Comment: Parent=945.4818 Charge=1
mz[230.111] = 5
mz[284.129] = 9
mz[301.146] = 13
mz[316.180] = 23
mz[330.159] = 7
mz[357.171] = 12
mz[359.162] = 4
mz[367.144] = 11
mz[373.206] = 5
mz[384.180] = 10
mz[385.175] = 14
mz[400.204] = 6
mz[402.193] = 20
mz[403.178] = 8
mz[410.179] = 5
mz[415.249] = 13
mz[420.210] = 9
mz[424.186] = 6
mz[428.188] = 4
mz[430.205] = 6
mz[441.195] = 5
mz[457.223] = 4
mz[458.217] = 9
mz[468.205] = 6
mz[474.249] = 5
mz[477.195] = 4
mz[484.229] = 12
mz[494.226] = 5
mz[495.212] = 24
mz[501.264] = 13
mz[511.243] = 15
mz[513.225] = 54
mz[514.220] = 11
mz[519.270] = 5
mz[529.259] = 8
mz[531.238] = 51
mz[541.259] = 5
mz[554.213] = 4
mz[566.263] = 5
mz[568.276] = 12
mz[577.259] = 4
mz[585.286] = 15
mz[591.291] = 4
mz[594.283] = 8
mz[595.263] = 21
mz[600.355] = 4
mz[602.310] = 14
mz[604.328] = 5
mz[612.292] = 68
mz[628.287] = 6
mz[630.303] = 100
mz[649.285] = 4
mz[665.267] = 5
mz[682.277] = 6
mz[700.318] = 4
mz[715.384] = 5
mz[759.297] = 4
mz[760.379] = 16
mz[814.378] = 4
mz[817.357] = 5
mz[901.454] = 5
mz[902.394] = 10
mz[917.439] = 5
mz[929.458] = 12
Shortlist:
- ATQTEVPSL (70%)
- ETATQVPSL (15%)
Neutral mass: 944.475 Da
What each peak is for the leading candidate:
- 230.111: TQ internal
- 301.146: b3
- 316.180: y3
- 330.159: TEV internal
- 384.180: b4-H2O
- 385.175: b4-NH3
- 402.193: b4
- 415.249: y4
- 458.217: QTEV internal
- 513.225: b5-H2O
- 514.220: b5-NH3
- 531.238: b5
- 602.310: a6
- 612.292: b6-H2O
- 630.303: b6
- 814.378: b8

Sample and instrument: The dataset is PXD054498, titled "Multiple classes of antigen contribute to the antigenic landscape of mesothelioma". Origin (species): Homo sapiens. Sample details: material: pleural effusion cells; clinical group: epithelioid malignant pleural mesothelioma; extract: HLA class I peptides (W6/32 immunoprecipitation). The samples were not digested with a protease. Measured on Bruker Daltonics timsTOF series.